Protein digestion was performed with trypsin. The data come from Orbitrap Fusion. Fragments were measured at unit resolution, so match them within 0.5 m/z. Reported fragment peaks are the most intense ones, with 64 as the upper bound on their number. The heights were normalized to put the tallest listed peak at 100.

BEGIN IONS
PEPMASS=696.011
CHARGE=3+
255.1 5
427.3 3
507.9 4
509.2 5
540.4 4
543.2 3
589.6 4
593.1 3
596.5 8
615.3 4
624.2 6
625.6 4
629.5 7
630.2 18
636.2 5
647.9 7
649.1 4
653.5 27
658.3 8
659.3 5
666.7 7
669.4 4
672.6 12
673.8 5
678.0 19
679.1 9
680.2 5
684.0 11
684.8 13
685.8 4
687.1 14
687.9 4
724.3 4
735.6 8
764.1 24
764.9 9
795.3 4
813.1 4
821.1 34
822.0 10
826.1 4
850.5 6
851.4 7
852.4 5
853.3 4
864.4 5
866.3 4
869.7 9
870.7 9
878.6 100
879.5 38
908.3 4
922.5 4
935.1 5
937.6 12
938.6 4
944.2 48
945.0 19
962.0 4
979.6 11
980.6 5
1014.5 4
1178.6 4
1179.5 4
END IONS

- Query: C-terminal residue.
  Lysine (K).

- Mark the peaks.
    1014.5 y9
  593.1 y11(2+) +AV
  678.0 y13(2+) +GI
  735.6 y14(2+) +D
  764.1 y15(2+) +G
  821.1 y16(2+) +N
  878.6 y17(2+) +D
  944.2 y18(2+) +M
  979.6 y19(2+) +A
  653.5 y19(3+)
  672.6 y20(3+) +G
  869.7 y17-H2O(2+)
  543.2 b6-NH3

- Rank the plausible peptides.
  AGAMDNGDGIAVGWLGHAVFK
Conf.: 99%
Not ruled out: n/a

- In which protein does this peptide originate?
  Photosystem II CP47 reaction center protein (psbB, A0A097A073), residues 327 to 347; number of other genes with the same peptide: 5.

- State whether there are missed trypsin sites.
  No missed sites.

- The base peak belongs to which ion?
  m/z 878.6 is due to y17(2+), that is, the last 17 residues (DNGDGIAVGWLGHAVFK), charge 2+.